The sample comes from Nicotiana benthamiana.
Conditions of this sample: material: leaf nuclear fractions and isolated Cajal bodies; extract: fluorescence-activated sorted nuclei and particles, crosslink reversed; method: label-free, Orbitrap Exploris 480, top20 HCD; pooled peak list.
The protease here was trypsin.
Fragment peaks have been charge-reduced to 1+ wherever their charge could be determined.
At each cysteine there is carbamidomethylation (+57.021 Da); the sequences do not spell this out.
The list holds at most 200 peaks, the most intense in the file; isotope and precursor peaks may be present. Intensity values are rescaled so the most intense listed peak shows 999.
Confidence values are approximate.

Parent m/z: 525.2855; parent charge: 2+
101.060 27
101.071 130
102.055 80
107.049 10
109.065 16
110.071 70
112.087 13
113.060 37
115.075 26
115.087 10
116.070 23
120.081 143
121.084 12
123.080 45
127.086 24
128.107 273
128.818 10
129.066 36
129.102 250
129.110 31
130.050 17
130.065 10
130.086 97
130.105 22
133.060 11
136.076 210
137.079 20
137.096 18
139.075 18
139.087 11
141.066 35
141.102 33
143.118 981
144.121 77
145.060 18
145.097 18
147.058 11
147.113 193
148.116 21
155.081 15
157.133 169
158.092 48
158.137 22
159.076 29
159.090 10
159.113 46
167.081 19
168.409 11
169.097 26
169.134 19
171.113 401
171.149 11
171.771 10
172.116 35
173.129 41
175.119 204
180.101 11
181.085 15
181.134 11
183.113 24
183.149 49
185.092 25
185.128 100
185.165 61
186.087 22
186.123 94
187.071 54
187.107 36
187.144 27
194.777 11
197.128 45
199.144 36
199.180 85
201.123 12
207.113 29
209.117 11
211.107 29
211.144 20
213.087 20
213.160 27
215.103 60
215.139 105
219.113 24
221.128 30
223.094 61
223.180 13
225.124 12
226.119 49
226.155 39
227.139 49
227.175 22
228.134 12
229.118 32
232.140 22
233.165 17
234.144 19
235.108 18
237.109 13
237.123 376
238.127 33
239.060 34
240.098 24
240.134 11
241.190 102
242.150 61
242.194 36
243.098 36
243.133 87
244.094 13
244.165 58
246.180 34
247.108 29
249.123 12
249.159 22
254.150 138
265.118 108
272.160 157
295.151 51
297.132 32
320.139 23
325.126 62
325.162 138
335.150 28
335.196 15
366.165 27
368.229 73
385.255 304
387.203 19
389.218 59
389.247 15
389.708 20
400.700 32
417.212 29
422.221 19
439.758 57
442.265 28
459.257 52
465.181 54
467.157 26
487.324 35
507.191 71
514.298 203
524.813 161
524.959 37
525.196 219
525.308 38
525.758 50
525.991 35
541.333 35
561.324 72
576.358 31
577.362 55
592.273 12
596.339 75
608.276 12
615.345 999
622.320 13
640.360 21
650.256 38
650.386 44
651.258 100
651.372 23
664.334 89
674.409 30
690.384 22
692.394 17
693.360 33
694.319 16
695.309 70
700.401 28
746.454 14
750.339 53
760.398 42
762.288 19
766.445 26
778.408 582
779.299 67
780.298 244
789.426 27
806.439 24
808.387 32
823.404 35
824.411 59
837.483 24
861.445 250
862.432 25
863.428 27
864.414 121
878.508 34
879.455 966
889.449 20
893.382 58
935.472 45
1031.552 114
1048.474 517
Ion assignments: y1 +R at 175.119, y3 +PL at 385.255, y4 +E at 514.298, y5 +T at 615.345, y6 +Y at 778.408, y6++ at 389.708, y7 +T at 879.455, b2 +GI at 171.113, b3 +T at 272.160, y1-NH3 at 158.092, y3-NH3 at 368.229, y6-H2O at 760.398, y7-H2O at 861.445, y7-NH3 at 862.432, b3-H2O at 254.150, b4-H2O at 417.212, a2 at 143.118, a3 at 244.165, int PL-CO at 183.149, int IT-CO at 187.144, int IT-H2O at 197.128, int PL at 211.144, int IT at 215.139, int TY-CO at 237.123, int TY-H2O at 247.108, int TY at 265.118, int TYT at 366.165, imm. E at 102.055, imm. R-NH3 at 112.087, imm. Y at 136.076, imm. Y isotope at 137.079, a2 isotope at 144.121, b2 isotope at 172.116, int TY-CO isotope at 238.127, y7-NH3 isotope at 863.428
Candidate: GITYTEPLR
Posterior probability: 99%
PTMs: none; Share of listed intensity explained: 47%; Residues the ladder does not order: G1-I2, P7-L8